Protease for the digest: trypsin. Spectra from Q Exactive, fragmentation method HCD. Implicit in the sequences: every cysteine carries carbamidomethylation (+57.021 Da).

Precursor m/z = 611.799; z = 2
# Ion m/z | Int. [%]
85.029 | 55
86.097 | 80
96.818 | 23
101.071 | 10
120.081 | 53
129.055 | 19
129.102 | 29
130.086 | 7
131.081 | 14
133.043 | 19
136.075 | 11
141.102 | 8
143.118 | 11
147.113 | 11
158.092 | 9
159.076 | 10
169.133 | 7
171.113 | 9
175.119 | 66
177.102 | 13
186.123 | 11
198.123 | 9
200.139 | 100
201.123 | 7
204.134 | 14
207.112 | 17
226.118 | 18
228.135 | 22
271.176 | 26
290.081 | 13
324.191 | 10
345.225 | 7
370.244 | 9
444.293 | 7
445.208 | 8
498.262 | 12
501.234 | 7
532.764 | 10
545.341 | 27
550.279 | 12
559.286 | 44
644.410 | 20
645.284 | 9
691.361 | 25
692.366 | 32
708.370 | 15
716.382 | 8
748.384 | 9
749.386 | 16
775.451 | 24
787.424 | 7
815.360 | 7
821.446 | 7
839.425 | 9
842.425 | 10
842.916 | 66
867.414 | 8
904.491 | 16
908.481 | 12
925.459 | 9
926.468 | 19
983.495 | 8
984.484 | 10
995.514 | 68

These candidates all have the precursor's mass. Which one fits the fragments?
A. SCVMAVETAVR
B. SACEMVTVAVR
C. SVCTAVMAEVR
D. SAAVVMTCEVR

It is B, SACEMVTVAVR. b and y ions matched in the spectrum: 2 for A, 9 for B, 1 for C and 4 for D.

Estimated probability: 99%
Labelled peaks:
175.119: y1
545.341: y5
775.451: y7
644.410: y6
133.043: immonium C(cam)
904.491: y8
131.081: a2
159.076: b2
532.764: y9++
158.092: y1-NH3
444.293: y4
345.225: y3